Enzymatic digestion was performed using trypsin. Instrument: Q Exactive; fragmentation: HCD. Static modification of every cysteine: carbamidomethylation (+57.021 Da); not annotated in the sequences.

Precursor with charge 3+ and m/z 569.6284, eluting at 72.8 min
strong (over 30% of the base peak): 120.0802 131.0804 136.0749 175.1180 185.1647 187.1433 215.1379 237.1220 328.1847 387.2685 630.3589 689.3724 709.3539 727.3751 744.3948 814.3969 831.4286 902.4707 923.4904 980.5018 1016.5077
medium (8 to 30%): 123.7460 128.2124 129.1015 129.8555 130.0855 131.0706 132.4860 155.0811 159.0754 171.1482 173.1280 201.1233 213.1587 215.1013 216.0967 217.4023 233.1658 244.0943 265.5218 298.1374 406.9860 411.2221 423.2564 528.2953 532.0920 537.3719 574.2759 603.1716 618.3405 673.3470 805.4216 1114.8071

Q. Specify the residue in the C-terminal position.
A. Arginine (R).

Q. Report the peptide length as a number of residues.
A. Number of residues: 15.

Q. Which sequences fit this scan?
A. VLDVTYNASNNELVR, probability 99%

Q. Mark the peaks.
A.
131.0804: int. AS-CO
136.0749: immonium Y
159.0754: int. AS
173.1280: int. VT-CO
175.1180: y1
185.1647: a2
201.1233: int. VT
213.1587: b2
215.1013: int. DV
328.1847: b3
387.2685: y3
528.2953: b5
630.3589: y5
673.3470: b6-H2O
727.3751: y6-NH3
744.3948: y6
814.3969: y7-NH3
831.4286: y7
902.4707: y8
1016.5077: y9

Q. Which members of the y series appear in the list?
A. y1, y3, y5, y6, y7, y8 and y9.

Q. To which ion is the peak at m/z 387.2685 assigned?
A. m/z 387.2685 is labelled y3, which refers to the last 3 residues (LVR), charge 1+.

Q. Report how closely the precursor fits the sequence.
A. Theoretical m/z = 569.6284, thus error = -0.1 ppm.